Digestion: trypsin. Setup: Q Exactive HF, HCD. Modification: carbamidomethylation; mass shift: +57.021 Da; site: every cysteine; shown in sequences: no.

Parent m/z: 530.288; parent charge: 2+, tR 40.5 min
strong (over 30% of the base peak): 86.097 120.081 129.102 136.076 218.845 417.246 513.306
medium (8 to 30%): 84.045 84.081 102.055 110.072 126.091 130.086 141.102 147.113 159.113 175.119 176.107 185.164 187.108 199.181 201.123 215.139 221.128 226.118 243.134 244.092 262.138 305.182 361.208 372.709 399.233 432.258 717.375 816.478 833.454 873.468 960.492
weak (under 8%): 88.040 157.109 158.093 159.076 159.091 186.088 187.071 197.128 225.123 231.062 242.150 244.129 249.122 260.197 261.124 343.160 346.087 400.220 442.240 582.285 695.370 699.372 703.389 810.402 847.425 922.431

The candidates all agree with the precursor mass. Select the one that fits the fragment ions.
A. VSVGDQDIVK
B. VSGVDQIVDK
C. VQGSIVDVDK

Option B, VSGVDQIVDK. The matched b and y ions number 5 for A, 9 for B and 5 for C.

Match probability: 0.99
Fragment matches: {"immonium Q-NH3": 84.05, "immonium K-NH3": 84.08, "immonium L/I": 86.10, "immonium D": 88.04, "y1-H2O": 129.10, "y1-NH3": 130.09, "y1": 147.11, "a2": 159.11, "b2": 187.11, "b3-H2O": 226.12, "b3": 244.13, "y2": 262.14, "int(VDQ)": 343.16, "y3": 361.21, "b7": 699.37, "y6": 717.38, "y8": 873.47, "y9": 960.49}
Probable co-eluting peptide: FTDINYTGK, 2+, precursor 529.76. Ions: b2 249.12, y3 305.18, y5 582.29, y6 695.37, y7 810.40